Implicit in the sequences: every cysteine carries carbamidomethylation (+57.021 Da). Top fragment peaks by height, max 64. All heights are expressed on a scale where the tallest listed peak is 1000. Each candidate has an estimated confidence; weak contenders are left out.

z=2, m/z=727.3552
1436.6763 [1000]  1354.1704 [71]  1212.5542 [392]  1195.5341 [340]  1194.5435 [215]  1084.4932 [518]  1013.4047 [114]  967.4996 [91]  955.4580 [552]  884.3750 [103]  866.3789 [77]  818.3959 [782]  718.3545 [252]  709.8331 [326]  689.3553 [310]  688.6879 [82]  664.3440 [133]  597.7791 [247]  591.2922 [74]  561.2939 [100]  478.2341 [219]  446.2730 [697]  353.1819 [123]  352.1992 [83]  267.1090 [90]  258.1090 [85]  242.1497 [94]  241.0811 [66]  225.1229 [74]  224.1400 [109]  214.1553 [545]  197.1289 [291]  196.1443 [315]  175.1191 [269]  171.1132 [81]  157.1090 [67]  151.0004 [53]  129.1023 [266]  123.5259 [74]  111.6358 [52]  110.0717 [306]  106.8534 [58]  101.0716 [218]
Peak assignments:
| m/z | ion |
|---|---|
| 175.12 | y1 |
| 446.27 | y4 |
| 561.29 | y5 |
| 689.36 | y6 |
| 818.40 | y7 |
| 955.46 | y8 |
| 478.23 | y8++ |
| 1084.49 | y9 |
| 1212.55 | y10 |
| 242.15 | b2 |
| 157.11 | y1-H2O |
| 1194.54 | y10-H2O |
| 1195.53 | y10-NH3 |
| 597.78 | y10-H2O++ |
| 224.14 | b2-H2O |
| 225.12 | b2-NH3 |
| 352.20 | b3-H2O |
| 353.18 | b3-NH3 |
| 101.07 | a1 |
| 214.16 | a2 |
| 718.35 | p-H2O++ |
| 258.11 | int. QE |
| 267.11 | int. EH |
| 110.07 | imm. H |
Rank 1: QIQEHEQDSALR
How sure: almost certain
Alternatives: none close
Precursor mass error: +0.1 ppm | Matched intensity: 67% | Bond coverage: 8 of 11 | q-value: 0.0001 | From protein: Serine/threonine-protein kinase TAO2 (TAOK2, Q9UL54) | Protein's organism: Homo sapiens | Neutral mass: 1452.696 Da | Order not fixed by the main ion series: Q1-I2, S9-L11

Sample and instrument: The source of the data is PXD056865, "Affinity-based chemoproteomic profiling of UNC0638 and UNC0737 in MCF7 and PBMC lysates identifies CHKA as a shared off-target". Sample: Homo sapiens. Affinity-based chemoproteomics was used to find protein targets of the G9a/GLP inhibitor UNC0638 and its inactive control UNC0737. A biotinylated UNC0638 analogue on streptavidin beads enriched binders from MCF7 or PBMC lysates pre-incubated with DMSO, UNC0638 or UNC0737 as competitors. Recorded for this sample: strain: MCF7; material: whole cell lysate; extract: affinity pull-down on immobilised UNC0965 (biotinylated UNC0638). Proteins were cut into peptides with trypsin. MS used: Q Exactive. Fragment peaks have been charge-reduced to 1+ wherever their charge could be determined.